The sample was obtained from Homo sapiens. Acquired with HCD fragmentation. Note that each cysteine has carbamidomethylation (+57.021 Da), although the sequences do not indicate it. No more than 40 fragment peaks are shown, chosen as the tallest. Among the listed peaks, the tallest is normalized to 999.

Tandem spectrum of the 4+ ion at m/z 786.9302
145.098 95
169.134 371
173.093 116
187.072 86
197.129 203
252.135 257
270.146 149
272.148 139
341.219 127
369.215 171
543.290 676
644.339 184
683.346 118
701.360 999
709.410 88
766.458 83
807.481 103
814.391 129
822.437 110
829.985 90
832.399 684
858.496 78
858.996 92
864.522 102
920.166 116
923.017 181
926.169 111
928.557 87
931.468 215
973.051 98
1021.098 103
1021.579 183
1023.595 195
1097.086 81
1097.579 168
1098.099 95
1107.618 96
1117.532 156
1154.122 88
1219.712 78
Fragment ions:
  543.29 y5
  272.15 y5^2
  644.34 y6 +T
  701.36 y7 +G
  832.40 y8 +M
  931.47 y9 +V
  1117.53 y11 +GE
  1097.09 y21^2
  173.09 b2 +AT
  270.15 b3 +P
  369.22 b4 +V
  683.35 y7-H2O
  814.39 y8-H2O
  252.14 b3-H2O
  145.10 a2
  341.22 a4
  169.13 int(PV-CO)
  187.07 int(GE)
  197.13 int(PV)
  1097.58 y21^2 isotope
Best candidate: ATPVPTASLLGNLRPPSLLQGEVMGTPSSPR as its M+1 isotope (prob. 85%) or something else (prob. 15%)
Monoisotopic mass: 3142.6809 Da
Share of listed intensity explained: 70%
Order not fixed by the main ion series: A1-T2, P5-L10, G11-Q20, G21-E22, P27-R31